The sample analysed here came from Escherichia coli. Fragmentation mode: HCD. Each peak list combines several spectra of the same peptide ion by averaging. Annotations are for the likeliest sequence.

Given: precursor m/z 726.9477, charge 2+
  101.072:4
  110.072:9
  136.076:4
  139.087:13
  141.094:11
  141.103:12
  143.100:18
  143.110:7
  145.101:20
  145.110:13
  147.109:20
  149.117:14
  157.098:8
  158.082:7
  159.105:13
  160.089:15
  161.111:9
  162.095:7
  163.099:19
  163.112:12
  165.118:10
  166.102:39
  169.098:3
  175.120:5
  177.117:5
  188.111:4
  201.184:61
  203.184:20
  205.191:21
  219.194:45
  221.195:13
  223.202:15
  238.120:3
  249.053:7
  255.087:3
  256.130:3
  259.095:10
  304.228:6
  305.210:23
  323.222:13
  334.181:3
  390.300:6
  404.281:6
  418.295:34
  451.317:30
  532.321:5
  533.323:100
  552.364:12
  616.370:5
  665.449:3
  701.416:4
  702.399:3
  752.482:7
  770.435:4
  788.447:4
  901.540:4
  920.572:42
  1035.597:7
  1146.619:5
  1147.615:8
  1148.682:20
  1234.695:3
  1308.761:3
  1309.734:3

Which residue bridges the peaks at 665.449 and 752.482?
Peak-to-peak difference 87.033; matches serine (S), residue mass 87.032.

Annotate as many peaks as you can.
451.317 y_1, 552.364 y_2, 665.449 y_3, 752.482 y_4, 920.572 y_6, 1035.597 y_7, 418.295 b_1, 533.323 b_2, 701.416 b_4, 788.447 b_5, 770.435 b_5-H2O, 390.300 a_1, 238.120 internal PAS-H2O, 256.130 internal PAS, 305.210 intact tag

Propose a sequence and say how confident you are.
(+304.21)-LDPASLTK(+304.21)
P(correct): 99%